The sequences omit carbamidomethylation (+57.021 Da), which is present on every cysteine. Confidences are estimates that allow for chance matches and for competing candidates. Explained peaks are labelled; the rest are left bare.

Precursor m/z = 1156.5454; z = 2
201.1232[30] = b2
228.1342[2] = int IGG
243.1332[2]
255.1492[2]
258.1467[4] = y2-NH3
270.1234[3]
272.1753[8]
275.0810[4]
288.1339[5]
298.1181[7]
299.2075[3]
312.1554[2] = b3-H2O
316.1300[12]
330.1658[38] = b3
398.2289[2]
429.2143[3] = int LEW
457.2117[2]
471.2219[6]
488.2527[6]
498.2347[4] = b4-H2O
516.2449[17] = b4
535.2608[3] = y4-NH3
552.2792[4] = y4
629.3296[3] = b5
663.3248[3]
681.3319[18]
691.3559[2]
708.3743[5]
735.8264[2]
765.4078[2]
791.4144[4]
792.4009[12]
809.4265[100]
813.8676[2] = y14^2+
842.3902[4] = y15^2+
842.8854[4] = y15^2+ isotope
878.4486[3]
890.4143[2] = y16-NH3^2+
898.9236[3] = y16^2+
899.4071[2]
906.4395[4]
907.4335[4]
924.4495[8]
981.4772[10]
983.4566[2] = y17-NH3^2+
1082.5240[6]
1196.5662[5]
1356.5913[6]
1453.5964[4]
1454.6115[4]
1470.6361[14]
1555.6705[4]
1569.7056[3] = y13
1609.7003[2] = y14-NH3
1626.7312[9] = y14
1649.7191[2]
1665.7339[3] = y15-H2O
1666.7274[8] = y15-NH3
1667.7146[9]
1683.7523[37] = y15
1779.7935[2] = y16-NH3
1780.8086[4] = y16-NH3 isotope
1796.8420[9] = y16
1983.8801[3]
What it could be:
1. SLEWIGGINPNNDITNYNQK with a sodium ion in place of a proton (+21.982 Da) (unlocalised), tentative, 40%

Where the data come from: Digest: trypsin. Measured on Q Exactive (HCD).